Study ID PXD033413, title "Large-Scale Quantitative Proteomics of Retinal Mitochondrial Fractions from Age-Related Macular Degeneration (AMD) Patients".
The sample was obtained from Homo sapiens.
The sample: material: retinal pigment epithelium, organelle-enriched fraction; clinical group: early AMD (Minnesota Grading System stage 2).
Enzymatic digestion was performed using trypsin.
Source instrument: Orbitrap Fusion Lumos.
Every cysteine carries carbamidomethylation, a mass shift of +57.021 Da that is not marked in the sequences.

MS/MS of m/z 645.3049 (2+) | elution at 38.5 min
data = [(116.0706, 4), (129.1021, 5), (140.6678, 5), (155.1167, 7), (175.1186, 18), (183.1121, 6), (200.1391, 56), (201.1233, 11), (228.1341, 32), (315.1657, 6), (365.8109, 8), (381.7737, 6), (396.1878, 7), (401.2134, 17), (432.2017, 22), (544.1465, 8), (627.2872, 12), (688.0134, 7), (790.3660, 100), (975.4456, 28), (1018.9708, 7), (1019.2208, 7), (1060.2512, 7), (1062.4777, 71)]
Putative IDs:
1) NLSGQPNFPCR (prob. 0.99)
Molecular formula: C54H84N18O17S
Monoisotopic mass: 1288.5983 Da
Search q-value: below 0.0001
Protein: Transmembrane 9 superfamily member 3 (TM9SF3, Q9HD45)
Organism: Homo sapiens
Measured neutral mass: 1288.595 Da
Stretches of unproven order: N1-L2, G4-Q5, P6-F8, P9-C10
Fragment ions: 790.3660 y6+, 1062.4777 y9+, 200.1391 a2+, 228.1341 b2+, 975.4456 y8+, 432.2017 y3+, 175.1186 y1+, 201.1233 int LS, 315.1657 b3+, 183.1121 int LS-H2O